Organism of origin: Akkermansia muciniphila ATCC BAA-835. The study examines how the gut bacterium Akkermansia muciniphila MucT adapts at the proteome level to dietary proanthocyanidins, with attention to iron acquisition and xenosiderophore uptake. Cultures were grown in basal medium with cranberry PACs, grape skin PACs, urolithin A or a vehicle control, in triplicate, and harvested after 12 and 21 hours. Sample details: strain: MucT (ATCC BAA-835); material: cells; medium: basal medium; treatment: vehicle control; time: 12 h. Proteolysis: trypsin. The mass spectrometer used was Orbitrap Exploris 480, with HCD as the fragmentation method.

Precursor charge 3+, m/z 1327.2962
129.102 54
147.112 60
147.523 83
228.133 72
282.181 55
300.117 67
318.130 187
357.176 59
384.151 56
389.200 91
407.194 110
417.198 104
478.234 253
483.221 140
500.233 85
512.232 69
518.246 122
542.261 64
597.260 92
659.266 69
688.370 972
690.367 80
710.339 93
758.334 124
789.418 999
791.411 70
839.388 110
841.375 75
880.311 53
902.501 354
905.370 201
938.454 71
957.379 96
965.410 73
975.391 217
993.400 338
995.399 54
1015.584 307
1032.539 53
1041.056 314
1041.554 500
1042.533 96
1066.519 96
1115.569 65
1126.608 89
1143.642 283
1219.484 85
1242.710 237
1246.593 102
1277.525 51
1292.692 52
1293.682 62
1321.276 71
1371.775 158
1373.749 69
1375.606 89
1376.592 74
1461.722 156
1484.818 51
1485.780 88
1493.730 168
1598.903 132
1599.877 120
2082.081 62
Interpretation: TTDVTGCCTLPEGVEM[+15.9949]VM[+15.9949]PGDNVNLEVQLITPIAMEK
How sure: strong, 90%
Mods: oxidation on M16 and oxidation on M18 | Intensity explained: 63% | Protein: Elongation factor Tu (tuf, B2UQY9) | Position in protein: 335-371 | Measured neutral mass: 3978.867 Da | Stretches of unproven order: T1-D3, G6-M18, P19-E26, P32-I33, M35-E36
What each peak is: 147.112 -> y1, 407.194 -> y3, 478.234 -> y4, 688.370 -> y6, 789.418 -> y7, 902.501 -> y8, 1015.584 -> y9, 1143.642 -> y10, 1242.710 -> y11, 1041.056 -> y19^2+, 318.130 -> b3, 417.198 -> b4, 518.246 -> b5, 129.102 -> y1-18, 1126.608 -> y10-17, 1032.539 -> y19-17^2+, 300.117 -> b3-18, 500.233 -> b5-18, 389.200 -> a4, 1321.276 -> parent-18^3+, 228.133 -> internal NL, 282.181 -> internal PIA, 357.176 -> internal NLE, 384.151 -> internal PGDN, 483.221 -> internal PGDNV, 512.232 -> internal PEGVE, 542.261 -> internal PIAME, 597.260 -> internal PGDNVN, 659.266 -> internal PEGVEM[+15.9949], 1041.554 -> y19^2+ 13C